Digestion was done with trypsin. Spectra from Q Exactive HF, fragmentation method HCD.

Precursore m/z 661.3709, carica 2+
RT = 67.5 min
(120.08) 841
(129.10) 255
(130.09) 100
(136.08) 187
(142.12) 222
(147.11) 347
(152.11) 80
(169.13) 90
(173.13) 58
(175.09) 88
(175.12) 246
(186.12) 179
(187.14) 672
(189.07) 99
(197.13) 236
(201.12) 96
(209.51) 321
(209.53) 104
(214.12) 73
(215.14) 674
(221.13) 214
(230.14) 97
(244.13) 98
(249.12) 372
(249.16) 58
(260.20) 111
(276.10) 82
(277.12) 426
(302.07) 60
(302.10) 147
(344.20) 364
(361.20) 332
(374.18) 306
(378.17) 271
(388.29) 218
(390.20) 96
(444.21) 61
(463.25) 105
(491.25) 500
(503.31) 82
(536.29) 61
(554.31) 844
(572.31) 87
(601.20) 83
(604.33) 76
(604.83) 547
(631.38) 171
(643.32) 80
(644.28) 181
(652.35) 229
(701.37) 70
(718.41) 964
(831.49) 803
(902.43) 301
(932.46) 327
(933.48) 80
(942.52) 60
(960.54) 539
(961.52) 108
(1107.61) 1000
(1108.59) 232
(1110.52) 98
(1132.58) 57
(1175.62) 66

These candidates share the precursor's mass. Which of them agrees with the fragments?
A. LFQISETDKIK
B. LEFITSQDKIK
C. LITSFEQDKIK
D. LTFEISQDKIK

It is D, LTFEISQDKIK. Matched b and y ions stand at 6 for A, 10 for B, 7 for C and 15 for D.

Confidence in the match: confident
Interpreted peaks: immonium F (120.08) | y1-H2O (129.10) | y1-NH3 (130.09) | y1 (147.11) | internal IS-CO (173.13) | a2 (187.14) | b2-H2O (197.13) | internal IS (201.12) | b2 (215.14) | internal TF-CO (221.13) | internal DK (244.13) | internal TF (249.12) | y2 (260.20) | internal FE (277.12) | b3-H2O (344.20) | internal TFE (378.17) | y3 (388.29) | internal FEI (390.20) | internal ISQD (444.21) | a4 (463.25) | b4 (491.25) | y4 (503.31) | y9 2+ (554.31) | b5 (604.33) | y10 2+ (604.83) | y5 (631.38) | y6-NH3 (701.37) | y6 (718.41) | y7 (831.49) | y8-H2O (942.52) | y8 (960.54) | y9 (1107.61) | b10 (1175.62)